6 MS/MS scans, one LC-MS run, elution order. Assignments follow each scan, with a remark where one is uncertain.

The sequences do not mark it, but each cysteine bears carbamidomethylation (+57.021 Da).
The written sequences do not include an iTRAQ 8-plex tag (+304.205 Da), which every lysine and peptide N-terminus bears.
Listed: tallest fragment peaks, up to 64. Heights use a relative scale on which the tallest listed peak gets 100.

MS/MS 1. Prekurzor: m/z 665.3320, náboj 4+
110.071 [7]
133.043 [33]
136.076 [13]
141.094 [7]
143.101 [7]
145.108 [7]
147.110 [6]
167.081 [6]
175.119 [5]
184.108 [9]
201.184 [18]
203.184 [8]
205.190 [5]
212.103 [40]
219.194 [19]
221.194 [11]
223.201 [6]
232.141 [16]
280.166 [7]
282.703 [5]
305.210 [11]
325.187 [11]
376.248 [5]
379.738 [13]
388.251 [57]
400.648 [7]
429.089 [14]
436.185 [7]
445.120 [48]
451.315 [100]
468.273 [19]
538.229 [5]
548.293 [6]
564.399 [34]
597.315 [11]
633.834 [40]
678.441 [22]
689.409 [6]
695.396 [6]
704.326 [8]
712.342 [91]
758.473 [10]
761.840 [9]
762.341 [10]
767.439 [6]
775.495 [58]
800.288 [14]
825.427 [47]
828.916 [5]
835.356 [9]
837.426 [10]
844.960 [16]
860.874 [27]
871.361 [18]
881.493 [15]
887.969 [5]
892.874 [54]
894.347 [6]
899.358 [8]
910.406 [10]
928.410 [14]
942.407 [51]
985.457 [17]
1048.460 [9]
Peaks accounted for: Imm-H = 110.071, Imm-C(cam) = 133.043, Imm-Y = 136.076, PN-CO internal = 184.108, PN internal = 212.103, y2 2+ = 282.703, whole tag = 305.210, PNI internal = 325.187, y4-NH3 2+ = 379.738, y4 2+ = 388.251, y1 = 451.315, b1 = 468.273, PSTHN[Deamidated] internal = 538.229, y2 = 564.399, b2 = 597.315, y3 = 678.441, b9 2+ = 704.326, b3 = 712.342, y4-NH3 = 758.473, b10 2+ = 761.840, b10 2+ M+1 = 762.341, y4 = 775.495, b4 = 825.427, y12-NH3 2+ = 828.916, b11 2+ = 835.356, y12 2+ = 837.426, b12 2+ = 892.874, b13 2+ = 942.407, b5 = 985.457
Leading candidate: YEDICPSTHN[Deamidated]M[Oxidation]DVPNIK 90%
Precursor error: +2.3 ppm
Measured neutral mass: 2657.299 Da

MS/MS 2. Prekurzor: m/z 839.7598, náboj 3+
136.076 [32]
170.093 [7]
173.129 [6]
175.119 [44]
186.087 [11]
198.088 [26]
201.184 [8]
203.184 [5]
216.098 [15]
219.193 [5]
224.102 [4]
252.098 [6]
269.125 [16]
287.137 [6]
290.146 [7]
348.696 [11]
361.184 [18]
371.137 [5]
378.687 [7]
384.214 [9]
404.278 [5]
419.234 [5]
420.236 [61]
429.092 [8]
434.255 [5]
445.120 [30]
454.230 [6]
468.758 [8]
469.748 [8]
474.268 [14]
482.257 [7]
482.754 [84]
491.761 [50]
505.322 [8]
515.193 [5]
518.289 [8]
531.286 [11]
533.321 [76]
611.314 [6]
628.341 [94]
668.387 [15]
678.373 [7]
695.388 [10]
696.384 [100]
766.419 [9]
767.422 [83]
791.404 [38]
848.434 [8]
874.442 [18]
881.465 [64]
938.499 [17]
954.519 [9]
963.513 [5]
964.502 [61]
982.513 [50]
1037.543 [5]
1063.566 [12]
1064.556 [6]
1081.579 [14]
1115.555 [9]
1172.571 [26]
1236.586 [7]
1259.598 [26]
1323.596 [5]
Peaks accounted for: Imm-Y = 136.076, y1 = 175.119, AN internal = 186.087, GGT[Dehydrated] internal = 198.088, NT internal = 216.098, ANT-H2O internal = 269.125, ANT internal = 287.137, y2 = 290.146, y3 = 361.184, b1 = 420.236, PGIAD internal = 454.230, y4 = 474.268, a2 = 505.322, y5 = 531.286, b2 = 533.321, y6-NH3 = 611.314, y6 = 628.341, a3 = 668.387, b3-H2O = 678.373, b3 = 696.384, b4 = 767.422, y7 = 791.404, y8-CH4SO = 874.442, b5 = 881.465, a6 = 954.519, b6-H2O = 964.502, b6 = 982.513, b7-H2O = 1063.566, b7-NH3 = 1064.556, b7 = 1081.579, y11-CH4SO = 1115.555, y12-CH4SO = 1172.571, y13-CH4SO = 1259.598, y13 = 1323.596
Leading candidate: DLYANTVLSGGT[Dehydrated]TM[Oxidation]YPGIADR 40%; else DLYANTVLSGGTT[Dehydrated]M[Oxidation]YPGIADR 40%; else DLYANTVLS[Dehydrated]GGTTM[Oxidation]YPGIADR 10%
Measured neutral mass: 2516.258 Da

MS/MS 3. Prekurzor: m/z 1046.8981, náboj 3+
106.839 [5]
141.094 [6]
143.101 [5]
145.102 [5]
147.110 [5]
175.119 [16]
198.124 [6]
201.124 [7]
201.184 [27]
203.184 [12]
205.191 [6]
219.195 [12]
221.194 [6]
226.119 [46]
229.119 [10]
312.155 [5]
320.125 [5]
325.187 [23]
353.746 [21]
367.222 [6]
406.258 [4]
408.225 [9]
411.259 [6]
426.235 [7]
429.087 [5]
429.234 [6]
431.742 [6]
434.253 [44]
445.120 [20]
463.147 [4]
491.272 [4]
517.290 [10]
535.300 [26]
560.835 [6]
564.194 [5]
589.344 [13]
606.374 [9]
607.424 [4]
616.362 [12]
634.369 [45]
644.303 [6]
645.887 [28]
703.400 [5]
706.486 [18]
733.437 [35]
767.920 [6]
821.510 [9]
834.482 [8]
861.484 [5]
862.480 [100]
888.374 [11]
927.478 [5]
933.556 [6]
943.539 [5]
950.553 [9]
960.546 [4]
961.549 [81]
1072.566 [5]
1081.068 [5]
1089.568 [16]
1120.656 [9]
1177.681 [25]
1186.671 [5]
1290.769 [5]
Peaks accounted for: y1 = 175.119, PQ-CO internal = 198.124, TV internal = 201.124, PQ internal = 226.119, VE internal = 229.119, TW[Dioxidation] internal = 320.125, VPQ internal = 325.187, y3 2+ = 353.746, a1 = 406.258, y4 2+ = 411.259, PQVT internal = 426.235, TVVE internal = 429.234, b1 = 434.253, W[Dioxidation]ED internal = 463.147, b2-H2O = 517.290, b2 = 535.300, y7 2+ = 560.835, TW[Dioxidation]ED internal = 564.194, y8 2+ = 589.344, a3 = 606.374, y2 = 607.424, b3-H2O = 616.362, b3 = 634.369, PQVTW[Dioxidation] internal = 644.303, y9 2+ = 645.887, y10 2+ = 703.400, y3 = 706.486, b4 = 733.437, y11 2+ = 767.920, y4 = 821.510, a5 = 834.482, b5 = 862.480, y13 2+ = 927.478, a6 = 933.556, b6-H2O = 943.539, y5 = 950.553, b6 = 961.549, y16 2+ = 1089.568, y7 = 1120.656, y8 = 1177.681, y9 = 1290.769
Leading candidate: ETVVEVPQVTW[Dioxidation]EDIGGLEDVKR 85%; else something unlisted 15%
Precursor error: +0.6 ppm
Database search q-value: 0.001
Source protein: Transitional endoplasmic reticulum ATPase (Vcp, P46462)
Measured neutral mass: 3137.672 Da

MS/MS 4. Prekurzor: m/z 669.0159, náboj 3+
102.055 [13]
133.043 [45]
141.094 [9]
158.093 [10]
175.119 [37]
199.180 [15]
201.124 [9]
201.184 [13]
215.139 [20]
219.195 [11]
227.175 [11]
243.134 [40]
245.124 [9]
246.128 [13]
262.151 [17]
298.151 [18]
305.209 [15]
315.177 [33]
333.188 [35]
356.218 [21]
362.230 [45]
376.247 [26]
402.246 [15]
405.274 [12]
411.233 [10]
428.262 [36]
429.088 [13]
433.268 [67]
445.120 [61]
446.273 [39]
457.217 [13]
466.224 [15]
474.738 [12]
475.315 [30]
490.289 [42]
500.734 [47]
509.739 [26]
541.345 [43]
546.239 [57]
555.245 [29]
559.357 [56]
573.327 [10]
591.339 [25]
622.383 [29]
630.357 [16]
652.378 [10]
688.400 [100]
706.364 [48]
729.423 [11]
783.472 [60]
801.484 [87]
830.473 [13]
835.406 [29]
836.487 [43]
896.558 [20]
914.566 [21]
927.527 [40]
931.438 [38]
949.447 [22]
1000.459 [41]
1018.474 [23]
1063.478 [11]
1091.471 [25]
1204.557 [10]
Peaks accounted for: none
Leading candidate: no peptide assigned
Measured neutral mass: 2004.026 Da

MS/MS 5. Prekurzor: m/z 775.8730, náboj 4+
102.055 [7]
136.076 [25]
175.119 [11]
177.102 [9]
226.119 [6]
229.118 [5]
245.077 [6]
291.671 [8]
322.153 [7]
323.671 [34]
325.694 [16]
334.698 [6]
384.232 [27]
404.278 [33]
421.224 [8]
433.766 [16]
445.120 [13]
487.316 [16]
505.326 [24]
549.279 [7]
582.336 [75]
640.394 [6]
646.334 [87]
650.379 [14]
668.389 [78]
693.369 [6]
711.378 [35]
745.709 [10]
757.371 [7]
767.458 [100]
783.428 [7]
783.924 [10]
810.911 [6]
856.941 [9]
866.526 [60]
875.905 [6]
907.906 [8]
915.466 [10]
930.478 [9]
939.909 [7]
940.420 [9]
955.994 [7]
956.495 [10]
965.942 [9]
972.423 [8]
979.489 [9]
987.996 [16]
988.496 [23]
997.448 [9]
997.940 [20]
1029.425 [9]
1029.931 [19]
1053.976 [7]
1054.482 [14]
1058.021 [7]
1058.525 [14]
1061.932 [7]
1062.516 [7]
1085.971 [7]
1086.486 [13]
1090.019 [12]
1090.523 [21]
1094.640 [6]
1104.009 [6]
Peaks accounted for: Imm-E = 102.055, Imm-Y = 136.076, y1 = 175.119, PQ internal = 226.119, LD internal = 229.118, DE internal = 245.077, y5-CH4SO 2+ = 291.671, y2 = 322.153, y5 2+ = 323.671, b1 = 404.278, y3 = 421.224, b2-H2O = 487.316, b2 = 505.326, y4 = 549.279, y5-CH4SO = 582.336, a3 = 640.394, y5 = 646.334, b3-H2O = 650.379, b3 = 668.389, y6-CH4SO = 711.378, y6-H2O = 757.371, b4 = 767.458, b11 2+ = 783.428, b11 2+ M+1 = 783.924, b5 = 866.526, y8-CH4SO = 915.466, b16 2+ = 1090.019, b16 2+ M+1 = 1090.523, b7 = 1094.640
Leading candidate: VTYVVLDEADRMFDM[Dioxidation]GFEPQVM[Oxidation]R 65%; else VTYVVLDEADRM[Dioxidation]FDMGFEPQVM[Oxidation]R 25%
Source protein: Probable ATP-dependent RNA helicase DDX46 (Ddx46, Q62780)
Measured neutral mass: 3099.463 Da

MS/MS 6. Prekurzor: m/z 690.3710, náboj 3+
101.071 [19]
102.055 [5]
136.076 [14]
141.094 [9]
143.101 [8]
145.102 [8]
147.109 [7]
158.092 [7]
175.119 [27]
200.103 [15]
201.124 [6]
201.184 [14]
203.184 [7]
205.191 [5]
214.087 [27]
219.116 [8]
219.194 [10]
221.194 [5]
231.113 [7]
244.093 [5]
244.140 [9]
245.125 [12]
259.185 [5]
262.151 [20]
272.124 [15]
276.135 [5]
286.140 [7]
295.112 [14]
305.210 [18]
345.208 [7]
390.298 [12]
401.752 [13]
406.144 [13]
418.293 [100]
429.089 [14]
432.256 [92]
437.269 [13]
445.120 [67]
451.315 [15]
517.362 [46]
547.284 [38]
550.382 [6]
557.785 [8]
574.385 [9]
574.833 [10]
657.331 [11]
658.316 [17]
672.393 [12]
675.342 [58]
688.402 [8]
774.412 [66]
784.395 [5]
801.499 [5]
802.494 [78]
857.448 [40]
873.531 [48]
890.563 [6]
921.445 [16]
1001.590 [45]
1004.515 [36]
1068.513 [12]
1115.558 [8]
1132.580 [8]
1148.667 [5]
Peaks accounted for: Imm-Q = 101.071, y1-NH3 = 158.092, y1 = 175.119, AQ internal = 200.103, LS internal = 201.124, QN[Deamidated] internal = 244.093, y2-H2O = 244.140, y2-NH3 = 245.125, y2 = 262.151, VGD internal = 272.124, QF internal = 276.135, GDL internal = 286.140, FM[Oxidation] internal = 295.112, whole tag = 305.210, a1 = 390.298, b1 = 418.293, y4 = 432.256, b2 = 517.362, y5 = 547.284, b3 = 574.385, y6-H2O = 657.331, y6-NH3 = 658.316, y6 = 675.342, y7 = 774.412, b5 = 802.494, y8-CH4SO = 857.448, b6 = 873.531, y8 = 921.445, b7 = 1001.590, y9-CH4SO = 1004.515, y9 = 1068.513, y10-CH4SO = 1132.580, b8 = 1148.667
Leading candidate: IVGDLAQFM[Oxidation]VQN[Deamidated]GLSR 99%
Precursor error: -0.9 ppm
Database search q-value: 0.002
Source protein: Pyruvate carboxylase, mitochondrial (Pc, P52873)
Measured neutral mass: 2068.091 Da

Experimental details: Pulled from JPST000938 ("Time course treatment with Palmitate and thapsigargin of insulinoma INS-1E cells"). The sample was sourced from Rattus rattus. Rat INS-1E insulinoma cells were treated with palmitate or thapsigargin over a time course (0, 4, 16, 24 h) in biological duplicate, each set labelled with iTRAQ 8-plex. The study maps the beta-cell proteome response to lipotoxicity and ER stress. The digestion used trypsin. Precursors were fragmented using HCD; instrument: LTQ Orbitrap Velos.